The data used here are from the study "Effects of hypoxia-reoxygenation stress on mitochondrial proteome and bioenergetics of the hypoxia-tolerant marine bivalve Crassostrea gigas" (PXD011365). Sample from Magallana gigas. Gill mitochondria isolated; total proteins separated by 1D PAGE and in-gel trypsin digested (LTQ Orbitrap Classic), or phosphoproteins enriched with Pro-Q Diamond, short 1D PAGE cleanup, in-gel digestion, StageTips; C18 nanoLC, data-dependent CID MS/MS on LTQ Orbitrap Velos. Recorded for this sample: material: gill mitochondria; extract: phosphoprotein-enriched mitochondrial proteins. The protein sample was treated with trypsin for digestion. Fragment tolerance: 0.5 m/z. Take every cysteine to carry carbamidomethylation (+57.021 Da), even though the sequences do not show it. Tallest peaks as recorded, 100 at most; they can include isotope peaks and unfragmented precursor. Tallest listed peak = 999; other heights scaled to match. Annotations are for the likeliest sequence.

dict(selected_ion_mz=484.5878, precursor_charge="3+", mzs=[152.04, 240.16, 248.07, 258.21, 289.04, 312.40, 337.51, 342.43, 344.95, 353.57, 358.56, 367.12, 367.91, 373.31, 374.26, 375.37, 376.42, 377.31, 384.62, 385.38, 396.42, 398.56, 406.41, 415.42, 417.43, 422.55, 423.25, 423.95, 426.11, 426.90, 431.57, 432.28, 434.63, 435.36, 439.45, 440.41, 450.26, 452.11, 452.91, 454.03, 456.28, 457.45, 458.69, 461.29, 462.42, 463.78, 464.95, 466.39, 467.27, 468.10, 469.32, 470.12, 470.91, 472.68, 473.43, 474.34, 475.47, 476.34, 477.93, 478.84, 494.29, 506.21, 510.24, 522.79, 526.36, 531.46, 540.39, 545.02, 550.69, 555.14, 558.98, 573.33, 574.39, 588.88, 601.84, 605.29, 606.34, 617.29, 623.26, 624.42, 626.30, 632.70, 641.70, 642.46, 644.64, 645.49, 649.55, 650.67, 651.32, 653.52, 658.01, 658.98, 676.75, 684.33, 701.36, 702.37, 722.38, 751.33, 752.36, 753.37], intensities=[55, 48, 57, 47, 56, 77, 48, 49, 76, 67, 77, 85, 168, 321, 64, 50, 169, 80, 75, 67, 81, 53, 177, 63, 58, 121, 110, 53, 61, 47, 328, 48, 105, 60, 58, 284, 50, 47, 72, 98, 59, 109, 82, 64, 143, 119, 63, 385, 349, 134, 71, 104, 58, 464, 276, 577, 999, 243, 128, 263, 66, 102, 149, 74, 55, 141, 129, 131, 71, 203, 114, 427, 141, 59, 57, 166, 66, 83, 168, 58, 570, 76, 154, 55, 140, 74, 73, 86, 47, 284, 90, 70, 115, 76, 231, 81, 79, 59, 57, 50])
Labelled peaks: 373.31 y3 +PEK, 474.34 y4 +T, 573.33 y5 +V, 701.36 y6 +Q, 658.01 y11^2, 494.29 b4, 623.26 b5 +E, 751.33 b6 +Q, 376.42 b6^2, 440.41 b7^2 +Q, 540.39 b9^2 +VT, 653.52 b11^2 +PE, 605.29 b5-18, 367.12 a3 or b6-18^2, 478.84 prec-18^3, 374.26 y3 isotope, 574.39 y5 isotope, 624.42 b5 isotope, 702.37 y6 isotope
Assignment: HKEVEQQVTPEK 99%
PTMs: none | Chemical formula: C62H102N18O22 | Calculated mass: 1450.7416 Da | Intensity explained: 27% | Bonds covered: 8 of 11 | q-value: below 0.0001 | Stretches of unproven order: K2-V4, P10-E11